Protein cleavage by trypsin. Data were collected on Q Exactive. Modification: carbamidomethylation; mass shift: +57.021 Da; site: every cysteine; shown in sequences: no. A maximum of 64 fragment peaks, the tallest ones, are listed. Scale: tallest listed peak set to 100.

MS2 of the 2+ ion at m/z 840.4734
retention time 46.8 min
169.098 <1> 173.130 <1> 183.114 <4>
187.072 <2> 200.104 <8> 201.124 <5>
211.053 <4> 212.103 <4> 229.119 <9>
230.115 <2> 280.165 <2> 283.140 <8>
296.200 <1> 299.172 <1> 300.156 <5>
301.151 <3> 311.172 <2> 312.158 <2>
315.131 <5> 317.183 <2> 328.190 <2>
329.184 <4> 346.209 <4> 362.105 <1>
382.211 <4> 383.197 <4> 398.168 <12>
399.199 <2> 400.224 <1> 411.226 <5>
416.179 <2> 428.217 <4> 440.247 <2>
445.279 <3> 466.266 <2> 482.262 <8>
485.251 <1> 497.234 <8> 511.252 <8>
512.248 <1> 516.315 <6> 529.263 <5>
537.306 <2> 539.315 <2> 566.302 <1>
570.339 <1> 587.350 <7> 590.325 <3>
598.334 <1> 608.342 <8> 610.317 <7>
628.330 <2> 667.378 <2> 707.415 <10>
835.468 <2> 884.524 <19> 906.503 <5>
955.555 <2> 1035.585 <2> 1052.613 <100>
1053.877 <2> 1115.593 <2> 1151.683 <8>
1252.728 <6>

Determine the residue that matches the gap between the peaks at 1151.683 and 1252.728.
The peaks are 101.045 apart, matching threonine (T) with residue mass 101.048.

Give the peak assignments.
[(346.21, "y3 +QAK"), (445.28, "y4 +V"), (516.32, "y5 +A"), (587.35, "y6 +A"), (884.52, "y9 +PSI"), (955.56, "y10 +A"), (1052.61, "y11 +P"), (1151.68, "y12 +V"), (1252.73, "y13 +T"), (229.12, "b2 +LD"), (300.16, "b3 +A"), (428.22, "b4 +Q"), (529.26, "b5 +T"), (628.33, "b6 +V"), (329.18, "y3-NH3"), (1035.59, "y11-NH3"), (511.25, "b5-H2O"), (610.32, "b6-H2O"), (201.12, "a2"), (169.10, "PA internal"), (187.07, "DA internal"), (200.10, "AQ internal"), (212.10, "QT-H2O internal"), (230.12, "QT internal"), (283.14, "AQT-H2O internal"), (299.17, "AVQ internal"), (301.15, "AQT internal"), (315.13, "DAQ internal"), (416.18, "DAQT internal"), (466.27, "PAPSI internal"), (537.31, "PAPSIA internal")]

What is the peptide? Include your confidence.
LDAQTVPAPSIAAVQAK
Estimated confidence: confident
Runners-up: none in contention

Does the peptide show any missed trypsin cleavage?
None.